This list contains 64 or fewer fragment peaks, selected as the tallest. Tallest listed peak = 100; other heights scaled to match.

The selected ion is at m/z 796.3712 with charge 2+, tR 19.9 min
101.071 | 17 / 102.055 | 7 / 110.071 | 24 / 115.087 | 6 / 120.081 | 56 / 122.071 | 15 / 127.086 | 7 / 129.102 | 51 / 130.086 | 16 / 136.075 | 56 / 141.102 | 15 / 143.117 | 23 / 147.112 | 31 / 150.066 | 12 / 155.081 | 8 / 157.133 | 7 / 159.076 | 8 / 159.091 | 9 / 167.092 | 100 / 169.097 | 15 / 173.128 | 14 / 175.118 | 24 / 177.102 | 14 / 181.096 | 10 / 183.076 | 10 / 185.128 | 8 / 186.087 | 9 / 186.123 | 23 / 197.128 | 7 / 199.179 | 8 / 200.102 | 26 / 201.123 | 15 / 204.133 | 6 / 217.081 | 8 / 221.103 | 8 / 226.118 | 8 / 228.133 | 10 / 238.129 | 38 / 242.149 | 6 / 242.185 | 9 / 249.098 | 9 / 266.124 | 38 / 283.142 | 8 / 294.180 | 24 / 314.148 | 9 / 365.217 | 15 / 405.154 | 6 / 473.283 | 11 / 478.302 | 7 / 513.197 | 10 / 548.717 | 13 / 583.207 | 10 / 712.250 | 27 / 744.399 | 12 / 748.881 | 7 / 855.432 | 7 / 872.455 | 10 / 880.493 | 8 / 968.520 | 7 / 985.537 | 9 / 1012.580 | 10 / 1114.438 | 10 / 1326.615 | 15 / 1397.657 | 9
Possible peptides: {"H(+57.02)ASDDEPFSALAFK": "medium, 75%", "(+57.02)-HASDDEPFSALAFK": "very low, 10%"}
Precursor neutral mass: 1590.728 Da
Fragment annotation (top candidate): 147.11 (y1) | 294.18 (y2) | 365.22 (y3) | 478.30 (y4) | 880.49 (y8) | 1326.62 (y12) | 1397.66 (y13) | 266.12 (b2) | 583.21 (b5) | 712.25 (b6) | 405.15 (b7^2+) | 1114.44 (b10) | 129.10 (y1-H2O) | 130.09 (y1-NH3) | 513.20 (b9-H2O^2+) | 548.72 (b10-H2O^2+) | 167.09 (a1) | 238.13 (a2) | 157.13 (int. AL-CO) | 159.08 (int. AS) | 185.13 (int. AL) | 102.06 (imm(E)) | 110.07 (imm(H)) | 120.08 (imm(F))

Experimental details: Enzymatic digestion was performed using trypsin. The instrument was Q Exactive HF, and the fragmentation method was HCD.